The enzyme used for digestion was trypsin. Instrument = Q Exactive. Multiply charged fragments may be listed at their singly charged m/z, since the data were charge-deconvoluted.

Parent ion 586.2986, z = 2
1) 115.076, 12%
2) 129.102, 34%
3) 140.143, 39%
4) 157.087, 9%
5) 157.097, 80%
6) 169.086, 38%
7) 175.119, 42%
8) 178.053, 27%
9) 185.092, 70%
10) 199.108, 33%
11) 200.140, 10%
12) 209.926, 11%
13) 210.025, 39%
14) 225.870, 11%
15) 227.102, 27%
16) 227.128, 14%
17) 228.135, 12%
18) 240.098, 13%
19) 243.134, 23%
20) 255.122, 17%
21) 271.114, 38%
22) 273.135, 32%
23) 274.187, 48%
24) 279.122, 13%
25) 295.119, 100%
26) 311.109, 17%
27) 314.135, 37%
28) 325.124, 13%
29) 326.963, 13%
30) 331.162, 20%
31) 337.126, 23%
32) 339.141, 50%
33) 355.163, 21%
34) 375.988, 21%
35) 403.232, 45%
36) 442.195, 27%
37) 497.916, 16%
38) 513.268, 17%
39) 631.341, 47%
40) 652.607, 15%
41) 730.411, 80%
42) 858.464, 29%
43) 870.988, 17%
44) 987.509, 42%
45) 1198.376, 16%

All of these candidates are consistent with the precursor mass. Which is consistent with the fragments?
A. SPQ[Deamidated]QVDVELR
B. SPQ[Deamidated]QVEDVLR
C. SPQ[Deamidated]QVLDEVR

(C)
The b and y ions that match come to 8 for A, 8 for B and 10 for C.

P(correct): 90%
Interpreted peaks:
m/z 157.097: a(2)
m/z 175.119: y(1)
m/z 185.092: b(2)
m/z 199.108: internal-PQ[Deamidated]-CO
m/z 200.140: internal-QV-CO
m/z 227.102: internal-PQ[Deamidated]
m/z 228.135: internal-QV
m/z 274.187: y(2)
m/z 314.135: b(3)
m/z 355.163: internal-PQ[Deamidated]Q
m/z 403.232: y(3)
m/z 442.195: b(4)
m/z 631.341: y(5)
m/z 730.411: y(6)
m/z 858.464: y(7)
m/z 987.509: y(8)